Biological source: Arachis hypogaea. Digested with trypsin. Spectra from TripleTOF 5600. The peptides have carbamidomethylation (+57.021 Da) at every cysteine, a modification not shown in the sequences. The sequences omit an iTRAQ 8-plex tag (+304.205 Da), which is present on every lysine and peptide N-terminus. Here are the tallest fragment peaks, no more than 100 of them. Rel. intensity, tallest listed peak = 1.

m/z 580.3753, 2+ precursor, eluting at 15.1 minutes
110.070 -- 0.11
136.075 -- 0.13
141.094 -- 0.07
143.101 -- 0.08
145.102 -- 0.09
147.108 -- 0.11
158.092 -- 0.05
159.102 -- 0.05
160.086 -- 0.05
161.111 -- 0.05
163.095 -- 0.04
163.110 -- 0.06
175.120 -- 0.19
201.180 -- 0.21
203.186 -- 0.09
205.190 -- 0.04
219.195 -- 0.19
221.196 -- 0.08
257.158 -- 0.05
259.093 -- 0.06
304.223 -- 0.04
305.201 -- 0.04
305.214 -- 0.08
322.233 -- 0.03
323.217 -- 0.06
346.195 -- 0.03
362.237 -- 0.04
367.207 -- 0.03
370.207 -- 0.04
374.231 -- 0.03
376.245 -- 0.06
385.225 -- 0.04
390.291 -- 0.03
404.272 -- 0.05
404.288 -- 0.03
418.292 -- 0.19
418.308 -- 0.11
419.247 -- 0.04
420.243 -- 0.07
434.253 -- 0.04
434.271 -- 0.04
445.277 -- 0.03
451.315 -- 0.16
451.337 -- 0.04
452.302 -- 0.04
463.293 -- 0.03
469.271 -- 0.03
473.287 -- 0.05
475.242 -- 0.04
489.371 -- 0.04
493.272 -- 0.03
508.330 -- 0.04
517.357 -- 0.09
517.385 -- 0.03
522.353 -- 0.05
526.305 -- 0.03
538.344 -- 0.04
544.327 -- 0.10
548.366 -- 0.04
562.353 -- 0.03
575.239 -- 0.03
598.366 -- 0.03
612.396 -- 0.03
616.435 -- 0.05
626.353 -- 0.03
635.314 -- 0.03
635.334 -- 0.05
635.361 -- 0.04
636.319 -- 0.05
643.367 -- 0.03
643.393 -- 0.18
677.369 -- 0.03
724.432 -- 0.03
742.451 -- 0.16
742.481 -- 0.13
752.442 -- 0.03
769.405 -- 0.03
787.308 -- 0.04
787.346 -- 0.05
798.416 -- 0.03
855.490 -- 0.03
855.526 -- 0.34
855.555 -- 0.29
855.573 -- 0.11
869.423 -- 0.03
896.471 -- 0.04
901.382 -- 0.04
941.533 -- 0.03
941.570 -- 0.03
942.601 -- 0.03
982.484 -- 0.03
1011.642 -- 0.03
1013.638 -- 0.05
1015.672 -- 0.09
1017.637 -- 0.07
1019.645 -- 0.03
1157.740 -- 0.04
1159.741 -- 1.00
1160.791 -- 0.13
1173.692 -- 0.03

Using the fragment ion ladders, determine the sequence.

Neutral precursor mass: 1158.736 Da, from m/z 580.3753 at charge 2+.

Reading from the C-terminal end, the y series starts at water plus a proton (19.018):
y1 175.120: +156.102 = R
y? 473.287: +298.167 = an open gap
y? 544.327: +71.040 = A
y? 643.393: +99.066 = V
y? 742.451: +99.058 = V
Between the last y ion and the whole peptide (MH+): 417.29 = L/I with the terminal +304.21

b series, reading in from the N-terminus, initial value a proton (1.007):
b1 418.292: +417.285 = L/I with the terminal +304.21
b2 517.357: +99.065 = V
b3 616.435: +99.078 = V

What the steps support is LVVA[298.167]R; they leave the rest open. Each L may be isoleucine.

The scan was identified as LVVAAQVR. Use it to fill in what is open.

298.167 = AQV (calculated 298.164)
The whole peptide comes to 1158.739 Da, against 1158.736 measured.

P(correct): 0.99
Peak annotations: 158.092 y1-NH3, 175.120 y1, 257.158 y2-NH3, 305.214 intact tag, 385.225 y3-NH3, 418.292 b1, 473.287 y4, 489.371 a2, 517.357 b2, 544.327 y5, 616.435 b3, 626.353 y6-NH3, 643.393 y6, 742.451 y7